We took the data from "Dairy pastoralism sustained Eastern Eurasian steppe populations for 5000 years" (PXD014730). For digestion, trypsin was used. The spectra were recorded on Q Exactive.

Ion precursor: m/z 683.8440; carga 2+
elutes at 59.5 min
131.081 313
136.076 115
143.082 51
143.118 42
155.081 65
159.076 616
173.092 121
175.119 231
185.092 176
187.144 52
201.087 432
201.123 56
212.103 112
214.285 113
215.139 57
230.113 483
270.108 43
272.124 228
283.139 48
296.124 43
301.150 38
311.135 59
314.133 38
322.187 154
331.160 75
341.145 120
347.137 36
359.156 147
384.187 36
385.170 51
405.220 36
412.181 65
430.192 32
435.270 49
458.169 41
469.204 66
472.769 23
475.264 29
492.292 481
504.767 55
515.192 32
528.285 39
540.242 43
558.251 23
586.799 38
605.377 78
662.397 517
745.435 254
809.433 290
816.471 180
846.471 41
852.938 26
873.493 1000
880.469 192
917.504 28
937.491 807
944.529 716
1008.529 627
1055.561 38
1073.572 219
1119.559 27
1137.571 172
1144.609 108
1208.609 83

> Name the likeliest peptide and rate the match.
SAAEAGAM(ox)GIGLFR
Estimated probability: 0.99
Could also be: nothing close

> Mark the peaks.
y1 175.119
y2 322.187
y3 435.270
y4 492.292
y5 605.377
y6 662.397
y7 809.433
y7++ 405.220
y8 880.469
y9 937.491
y10 1008.529
y10++ 504.767
y11 1137.571
y12 1208.609
b2 159.076
b3 230.113
b4 359.156
b5 430.192
b7 558.251
y4-NH3 475.264
y7-CH4SO 745.435
y8-CH4SO 816.471
y9-CH4SO 873.493
y10-CH4SO 944.529
y10-CH4SO++ 472.769
y11-CH4SO 1073.572
y11-H2O 1119.559
y12-CH4SO 1144.609
b3-H2O 212.103
b4-H2O 341.145
b5-H2O 412.181
b6-H2O 469.204
b7-H2O 540.242
a2 131.081
a4 331.160
int AA 143.082
int AE-CO 173.092
int AE 201.087
int AAE 272.124
int AGAM(ox) 347.137